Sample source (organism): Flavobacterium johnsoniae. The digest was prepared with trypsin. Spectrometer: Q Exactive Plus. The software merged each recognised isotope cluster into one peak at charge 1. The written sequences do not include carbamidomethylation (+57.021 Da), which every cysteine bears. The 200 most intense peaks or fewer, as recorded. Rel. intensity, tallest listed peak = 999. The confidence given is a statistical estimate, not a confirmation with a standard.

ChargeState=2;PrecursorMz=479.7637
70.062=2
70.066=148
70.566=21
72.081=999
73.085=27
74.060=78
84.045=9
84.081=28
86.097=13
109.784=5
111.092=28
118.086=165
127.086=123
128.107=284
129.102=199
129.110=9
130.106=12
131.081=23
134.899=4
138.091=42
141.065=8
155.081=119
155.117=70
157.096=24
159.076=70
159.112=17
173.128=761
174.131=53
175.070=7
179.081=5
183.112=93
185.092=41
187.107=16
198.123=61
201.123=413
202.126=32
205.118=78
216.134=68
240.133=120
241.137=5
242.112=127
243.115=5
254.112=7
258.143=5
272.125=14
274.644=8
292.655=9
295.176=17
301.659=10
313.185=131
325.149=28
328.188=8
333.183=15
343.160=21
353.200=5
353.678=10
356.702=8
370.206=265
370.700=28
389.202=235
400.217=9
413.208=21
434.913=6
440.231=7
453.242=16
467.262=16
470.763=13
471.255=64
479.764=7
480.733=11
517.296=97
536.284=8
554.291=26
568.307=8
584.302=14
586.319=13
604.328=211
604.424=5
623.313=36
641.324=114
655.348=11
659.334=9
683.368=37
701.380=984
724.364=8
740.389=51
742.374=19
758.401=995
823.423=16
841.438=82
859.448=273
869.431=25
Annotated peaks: y1 (118.086) | y2 (205.118) | y4 (389.202) | y5 (517.296) | y6 (604.328) | y7 (701.380) | y8 (758.401) | y9 (859.448) | b2 (201.123) | b3 (258.143) | b9 (841.438) | y2-H2O (187.107) | y6-H2O (586.319) | y7-H2O (683.368) | y8-H2O (740.389) | y8-H2O^2 (370.700) | b2-H2O (183.112) | b3-H2O (240.133) | b9-H2O (823.423) | a2 (173.128) | precursor^2 (479.764) | int. GP-CO (127.086) | int. TG-CO (131.081) | int. TG-H2O (141.065) | int. GP (155.081) | int. PS-CO (157.096) | int. TG (159.076) | int. SS (175.070) | int. PS (185.092) | int. SK-H2O (198.123) | int. SK (216.134) | int. GPS (242.112) | int. PSS-H2O (254.112) | int. PSS (272.125) | int. PSK-H2O (295.176) | int. PSK (313.185) | int. TGPS (343.160) | int. GPSK (370.206) | int. SKPS (400.217) | int. PSKPSS (584.302) | immonium P (70.066) | immonium V (72.081) | immonium T (74.060) | immonium K-NH3 (84.081) | immonium V+i (73.085) | a2+i (174.131) | b2+i (202.126) | b3-H2O+i (241.137) | int. GPS+i (243.115)
Best hit: VTGPSKPSSV
Est. probability: 0.99
Calculated mass: 957.5131 Da
Precursor mass error: -0.3 ppm
Share of listed intensity explained: 85%
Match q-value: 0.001
Protein: SprC (sprC, A1E5U3)
Neutral mass: 957.513 Da
Order taken from the database: P7-S8